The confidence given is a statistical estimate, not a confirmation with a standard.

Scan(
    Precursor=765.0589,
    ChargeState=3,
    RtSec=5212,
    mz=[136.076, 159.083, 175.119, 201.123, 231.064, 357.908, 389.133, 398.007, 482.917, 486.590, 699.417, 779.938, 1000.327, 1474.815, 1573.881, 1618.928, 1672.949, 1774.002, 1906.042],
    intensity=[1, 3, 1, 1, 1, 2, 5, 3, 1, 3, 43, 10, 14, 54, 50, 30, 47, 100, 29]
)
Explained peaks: 175.119 is y1 +R; 699.417 is y6; 1474.815 is y12; 1573.881 is y13 +V; 1672.949 is y14 +V; 1774.002 is y15 +T; 389.133 is b4; 201.123 is internal-TV
Candidate: ASDDMTVVPLFFRDPVQISR
Conf.: probable
Theoretical neutral mass: 2292.1573 Da
Precursor mass error: -1.0 ppm
Bonds covered: 7 of 19
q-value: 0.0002
Organism: Chlamydomonas reinhardtii
Residues whose order the peaks leave open: A1-D4, P9-D14, P15-S19

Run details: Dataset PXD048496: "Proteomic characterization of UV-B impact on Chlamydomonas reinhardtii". Origin (species): Chlamydomonas reinhardtii. Recorded for this sample: material: cells, membrane-enriched pellet; treatment: UV-B; time: 16 h; medium: High Salt Medium. The protease here was trypsin. The instrument used was Q Exactive HF.